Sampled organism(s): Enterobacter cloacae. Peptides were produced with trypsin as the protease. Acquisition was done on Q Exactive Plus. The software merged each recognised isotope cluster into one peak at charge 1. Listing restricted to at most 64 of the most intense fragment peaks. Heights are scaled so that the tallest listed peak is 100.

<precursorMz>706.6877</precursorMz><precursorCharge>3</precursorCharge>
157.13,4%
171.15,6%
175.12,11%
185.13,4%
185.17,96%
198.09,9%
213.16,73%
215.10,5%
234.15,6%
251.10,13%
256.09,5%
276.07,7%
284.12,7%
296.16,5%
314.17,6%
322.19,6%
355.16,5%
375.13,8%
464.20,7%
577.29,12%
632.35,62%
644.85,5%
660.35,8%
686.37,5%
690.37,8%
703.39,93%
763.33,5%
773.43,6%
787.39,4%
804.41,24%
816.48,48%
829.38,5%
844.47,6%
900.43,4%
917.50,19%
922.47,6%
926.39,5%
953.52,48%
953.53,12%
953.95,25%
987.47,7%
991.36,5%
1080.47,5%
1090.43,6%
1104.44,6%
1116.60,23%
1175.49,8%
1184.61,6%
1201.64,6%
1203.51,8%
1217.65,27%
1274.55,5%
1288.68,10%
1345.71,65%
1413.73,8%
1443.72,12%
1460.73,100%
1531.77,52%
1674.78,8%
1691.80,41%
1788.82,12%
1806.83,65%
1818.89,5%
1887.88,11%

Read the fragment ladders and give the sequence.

For the precursor at m/z 706.6877 in charge state 3+, the neutral mass is 2117.041 Da.

y ions, from the C-terminus, starting at water plus a proton (19.018):
y1 175.12: +156.10 = R
y2 322.19: +147.07 = F
y 632.35: +310.16 = unidentified residues
y 703.39: +71.04 = A
y 816.48: +113.09 = L/I
y 953.53: +137.05 = H
y 1116.60: +163.07 = Y
y 1217.65: +101.05 = T
y 1288.68: +71.03 = A
y 1345.71: +57.03 = G
y 1460.73: +115.02 = a gap consistent with D
y 1531.77: +71.04 = A
y 1691.80: +160.03 = C(+57.02)
y 1806.83: +115.03 = D
The last y ion falls 311.22 short of MH+, which corresponds to unidentified residues

Sequence with mass gaps: <gap 311.22>DC[Carbamidomethyl]A<gap 115.02>GATYHLA<gap 310.16>FR. L is written for L/I.

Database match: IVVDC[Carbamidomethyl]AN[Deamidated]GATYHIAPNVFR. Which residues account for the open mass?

IVV accounts for the 311.22 gap (calc. 311.221).
N[Deamidated] accounts for the 115.02 gap (calc. 115.027).
PNV accounts for the 310.16 gap (calc. 310.164).
Calculated mass 2117.036 Da; observed 2117.041 Da.

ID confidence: 0.98
Labelled peaks: 157.13 (int(IA-CO)); 175.12 (y1); 185.13 (int(IA)); 185.17 (a2); 213.16 (b2); 215.10 (int(VD)); 276.07 (int(DC[Carbamidomethyl])); 314.17 (int(VVD)); 322.19 (y2); 375.13 (int(VDC[Carbamidomethyl])); 632.35 (y5); 644.85 (y11^2+); 686.37 (y6-NH3); 703.39 (y6); 816.48 (y7); 953.53 (y8); 1116.60 (y9); 1217.65 (y10); 1288.68 (y11); 1345.71 (y12); 1460.73 (y13); 1531.77 (y14); 1674.78 (y15-NH3); 1691.80 (y15); 1788.82 (y16-H2O); 1806.83 (y16); 1887.88 (y17-H2O)